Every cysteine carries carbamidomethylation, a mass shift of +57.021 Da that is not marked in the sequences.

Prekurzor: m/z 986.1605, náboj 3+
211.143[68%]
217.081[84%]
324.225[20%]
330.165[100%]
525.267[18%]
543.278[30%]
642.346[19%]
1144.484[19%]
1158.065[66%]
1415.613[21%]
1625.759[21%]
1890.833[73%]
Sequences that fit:
  TDIVGGVPIITPTQKEEVNECGESLDR | low
What each peak is: 1890.833 y16 | 1158.065 y20++ | 217.081 b2 | 330.165 b3 | 543.278 b6 | 642.346 b7 | 525.267 b6-H2O | 211.143 internal PI | 324.225 internal PII

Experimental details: Biological source: Mus musculus. Experimental condition: material: whole brain lysate immunoprecipitate; treatment: anti-Gαo IP, GDP; dose: 100 µM nucleotide; extract: gel plug in-gel tryptic digest. The proteins underwent trypsin digestion. Instrument = Q Exactive Plus.